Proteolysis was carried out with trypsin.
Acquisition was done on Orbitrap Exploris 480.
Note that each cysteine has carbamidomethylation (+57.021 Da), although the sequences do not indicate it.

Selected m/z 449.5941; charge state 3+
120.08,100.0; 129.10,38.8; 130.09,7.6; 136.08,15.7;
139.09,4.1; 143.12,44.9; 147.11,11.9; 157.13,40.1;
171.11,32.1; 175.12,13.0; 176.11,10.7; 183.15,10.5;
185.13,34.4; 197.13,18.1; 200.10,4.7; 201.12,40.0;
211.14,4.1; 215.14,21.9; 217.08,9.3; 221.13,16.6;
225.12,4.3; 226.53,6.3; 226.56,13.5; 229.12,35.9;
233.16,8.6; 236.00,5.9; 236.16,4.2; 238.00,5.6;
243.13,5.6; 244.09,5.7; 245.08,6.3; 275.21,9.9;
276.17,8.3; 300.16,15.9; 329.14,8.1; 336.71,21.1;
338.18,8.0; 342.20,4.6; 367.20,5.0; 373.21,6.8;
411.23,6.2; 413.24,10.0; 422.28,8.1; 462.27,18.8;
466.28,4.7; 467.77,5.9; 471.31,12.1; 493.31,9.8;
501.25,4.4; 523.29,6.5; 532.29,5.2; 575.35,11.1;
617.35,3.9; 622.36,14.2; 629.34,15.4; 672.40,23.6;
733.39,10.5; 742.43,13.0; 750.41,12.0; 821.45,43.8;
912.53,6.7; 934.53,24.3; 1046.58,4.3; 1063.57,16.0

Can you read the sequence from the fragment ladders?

Precursor m/z = 449.5941, charge = 3+, neutral mass = 1345.760 Da.

The y ladder begins at 19.018 (water plus a proton) and is read from the C-terminus:
y1 147.11: +128.09 = K
y2 275.21: +128.10 = K
y3 422.28: +147.07 = F
y4 493.31: +71.03 = A
y5 622.36: +129.05 = E
y6 750.41: +128.05 = Q
y7 821.45: +71.04 = A
y8 934.53: +113.08 = L/I
y9 1063.57: +129.04 = E
MH+ exceeds the last y ion by 283.20, corresponding to a gap that this step does not resolve

b series (read from the N-terminus; start 1.007, a proton):
b2 185.13: +184.12 = a mass that would fit A + L/I
b4 413.24: +228.11 = a mass that would fit D + L/I, or E + V, or M + P

b 185.13 plus y 1063.57 differs from the neutral mass plus two protons by 99.08 = V

The steps fix [184.12 Da]VELAQEAFKK, where a mass stands for residues that they leave open. Leu and Ile weigh the same, so both are written L.

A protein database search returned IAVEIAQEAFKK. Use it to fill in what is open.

Gap 184.12 -> IA (184.121)
Whole peptide: calculated 1345.761 Da, measured 1345.760.

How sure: firm, 99%
Fragment matches: immonium F = 120.08 | y(1)-H2O = 129.10 | y(1)-NH3 = 130.09 | int AV-CO = 143.12 | y(1) = 147.11 | a(2) = 157.13 | int AV = 171.11 | b(2) = 185.13 | int AQ = 200.10 | int VE-CO = 201.12 | int EI-CO = 215.14 | int EI-H2O = 225.12 | int VE = 229.12 | int EI = 243.13 | y(2) = 275.21 | int FK = 276.17 | int AVE = 300.16 | int AQE = 329.14 | int VEI = 342.20 | y(6)-NH3^2 = 367.20 | y(7)^2 = 411.23 | b(4) = 413.24 | y(3) = 422.28 | y(8)^2 = 467.77 | y(4) = 493.31 | y(9)-H2O^2 = 523.29 | y(9)^2 = 532.29 | y(11)^2 = 617.35 | y(5) = 622.36 | y(6)-NH3 = 733.39 | y(6) = 750.41 | y(7) = 821.45 | y(8) = 934.53 | y(9) = 1063.57